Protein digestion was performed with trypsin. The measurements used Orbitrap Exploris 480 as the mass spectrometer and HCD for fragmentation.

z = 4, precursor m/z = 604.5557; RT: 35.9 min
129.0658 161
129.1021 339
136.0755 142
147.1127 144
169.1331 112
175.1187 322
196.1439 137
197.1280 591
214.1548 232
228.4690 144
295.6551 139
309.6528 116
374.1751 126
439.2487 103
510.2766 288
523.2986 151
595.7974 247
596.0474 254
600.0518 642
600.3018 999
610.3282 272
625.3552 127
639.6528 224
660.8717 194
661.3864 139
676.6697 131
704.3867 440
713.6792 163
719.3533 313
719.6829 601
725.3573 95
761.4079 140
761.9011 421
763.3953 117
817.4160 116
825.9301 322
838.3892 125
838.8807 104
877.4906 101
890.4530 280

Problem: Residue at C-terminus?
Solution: Arginine, symbol R.

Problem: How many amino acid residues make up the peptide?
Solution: Peptide length = 20 residues.

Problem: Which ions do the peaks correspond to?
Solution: 175.12 = y1+ +R; 523.30 = y4+ +GYK; 610.33 = y5+ +S; 625.36 = y10++; 660.87 = y11++ +A; 704.39 = y12++ +S; 761.90 = y13++ +D; 825.93 = y14++ +Q; 890.45 = y15++ +E; 639.65 = y16+++ +H; 725.36 = y18+++ +QE; 817.42 = y14-NH3++; 309.65 = b5-H2O++; 374.18 = b6-H2O++; 838.39 = b14-NH3++; 214.15 = a2+; 600.05 = p-H2O++++; 600.30 = p-NH3++++; 136.08 = immonium Y

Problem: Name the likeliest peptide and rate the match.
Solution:
1. QIQEHEQDSALREQLSGYKR - 0.99

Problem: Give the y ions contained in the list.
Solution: y1, y4, y5, y10, y11, y12, y13, y14, y15, y16 and y18.

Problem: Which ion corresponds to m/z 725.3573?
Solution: The peak at m/z 725.3573 belongs to y18+++, i.e. the last 18 residues (QEHEQDSALREQLSGYKR), charge 3+.

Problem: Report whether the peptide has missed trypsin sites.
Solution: n = 2; after R12 and K19.

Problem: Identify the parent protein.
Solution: Serine/threonine-protein kinase TAO2 (TAOK2, Q9UL54), residues 478 to 497.